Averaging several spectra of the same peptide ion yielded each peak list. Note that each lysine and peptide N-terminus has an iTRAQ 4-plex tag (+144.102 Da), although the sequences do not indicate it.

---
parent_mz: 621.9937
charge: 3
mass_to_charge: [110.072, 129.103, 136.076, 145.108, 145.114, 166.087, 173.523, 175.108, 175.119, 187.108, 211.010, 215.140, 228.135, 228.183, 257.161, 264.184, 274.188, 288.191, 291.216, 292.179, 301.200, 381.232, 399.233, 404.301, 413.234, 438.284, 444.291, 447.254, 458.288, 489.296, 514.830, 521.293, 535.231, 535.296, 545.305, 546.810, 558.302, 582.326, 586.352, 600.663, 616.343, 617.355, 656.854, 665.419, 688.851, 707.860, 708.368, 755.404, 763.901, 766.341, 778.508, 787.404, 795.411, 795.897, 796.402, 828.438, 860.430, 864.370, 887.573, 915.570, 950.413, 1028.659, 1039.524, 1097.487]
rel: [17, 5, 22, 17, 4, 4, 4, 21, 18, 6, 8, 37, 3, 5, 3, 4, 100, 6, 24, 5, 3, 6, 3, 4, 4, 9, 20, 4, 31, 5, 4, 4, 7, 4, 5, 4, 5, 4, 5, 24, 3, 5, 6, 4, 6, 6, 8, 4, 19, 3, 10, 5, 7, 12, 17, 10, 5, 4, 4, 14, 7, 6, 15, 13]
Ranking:
* FNM[Oxidation]KPFSYGVDVR 99%
Formula: C80[13C]6H130N20[15N]2O22S
Intensity explained: 40%
Peak labels: 175.119: y1; 274.188: y2; 545.305: y5; 708.368: y6; 1039.524: y9; 292.179: b1; 413.234: b4 2+; 535.296: b6 2+; 688.851: b9 2+; 795.897: b11 2+; 257.161: y2-NH3; 264.184: a1; 600.663: precursor-CH4SO 3+; 136.076: Y immonium; 145.108: whole tag; 796.402: b11 2+ 13C

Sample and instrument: The sample was obtained from Plasmodium falciparum. Fragmented using HCD.